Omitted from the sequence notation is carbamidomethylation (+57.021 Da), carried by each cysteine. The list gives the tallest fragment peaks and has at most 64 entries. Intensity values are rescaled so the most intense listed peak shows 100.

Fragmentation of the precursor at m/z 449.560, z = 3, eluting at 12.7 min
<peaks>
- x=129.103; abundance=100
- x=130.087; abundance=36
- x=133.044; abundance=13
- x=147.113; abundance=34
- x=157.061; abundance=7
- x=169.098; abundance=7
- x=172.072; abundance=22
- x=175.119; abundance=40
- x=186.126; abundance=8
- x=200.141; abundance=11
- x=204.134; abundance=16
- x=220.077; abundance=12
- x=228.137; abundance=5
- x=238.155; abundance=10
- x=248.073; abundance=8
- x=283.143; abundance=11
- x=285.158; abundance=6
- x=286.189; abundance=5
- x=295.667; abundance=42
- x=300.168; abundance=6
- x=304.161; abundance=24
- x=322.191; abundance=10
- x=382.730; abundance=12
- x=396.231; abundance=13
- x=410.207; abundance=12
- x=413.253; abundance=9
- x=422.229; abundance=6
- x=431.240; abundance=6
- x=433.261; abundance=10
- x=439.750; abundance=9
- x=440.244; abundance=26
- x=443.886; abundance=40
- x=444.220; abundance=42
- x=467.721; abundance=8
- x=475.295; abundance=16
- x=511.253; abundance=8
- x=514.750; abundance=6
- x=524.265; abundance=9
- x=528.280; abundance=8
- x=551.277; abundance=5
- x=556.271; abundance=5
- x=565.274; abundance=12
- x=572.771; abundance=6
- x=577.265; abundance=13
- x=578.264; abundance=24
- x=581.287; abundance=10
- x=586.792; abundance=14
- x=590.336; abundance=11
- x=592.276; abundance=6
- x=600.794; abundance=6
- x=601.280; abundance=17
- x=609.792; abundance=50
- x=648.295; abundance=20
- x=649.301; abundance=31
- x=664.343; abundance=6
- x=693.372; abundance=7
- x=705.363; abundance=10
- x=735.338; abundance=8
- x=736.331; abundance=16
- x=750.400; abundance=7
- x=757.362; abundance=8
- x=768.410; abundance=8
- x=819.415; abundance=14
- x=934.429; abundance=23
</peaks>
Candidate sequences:
1) KGNIDNDDRTAK [secure, 99%]
Modifications: none | Elemental formula: C53H91N19O22 | Monoisotopic mass: 1345.6586 Da | Explained intensity: 64% | Organism: Dicentrarchus labrax | Observed mass: 1345.658 Da
Peaks accounted for: y1-H2O at 129.103; y1-NH3 at 130.087; y1 at 147.113; b2-NH3 at 169.098; internal GN at 172.072; b2 at 186.126; y2-H2O at 200.141; internal NI at 228.137; y4++ at 238.155; b3-NH3 at 283.143; internal GNI at 285.158; y5++ at 295.667; b3 at 300.168; b4-NH3 at 396.231; y7++ at 410.207; b4 at 413.253; p-NH3+++ at 443.886; p-NH3+++ iso1 at 444.220; y8++ at 467.721; y4 at 475.295; b5-NH3 at 511.253; b9++ at 514.750; y9++ at 524.265; b5 at 528.280; b10-H2O++ at 556.271; b10++ at 565.274; y10-NH3++ at 572.771; y10++ at 581.287; y5 at 590.336; b11-NH3++ at 592.276; b11++ at 600.794; y11-NH3++ at 601.280; y11++ at 609.792; y6 at 705.363; b7 at 757.362; y7 at 819.415; y8 at 934.429

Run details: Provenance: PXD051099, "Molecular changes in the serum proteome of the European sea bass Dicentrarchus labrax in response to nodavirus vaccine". The sample analysed here came from Dicentrarchus labrax. Recorded for this sample: material: blood serum. For digestion, trypsin was used. Measurements were performed with Orbitrap Exploris 480 as the instrument.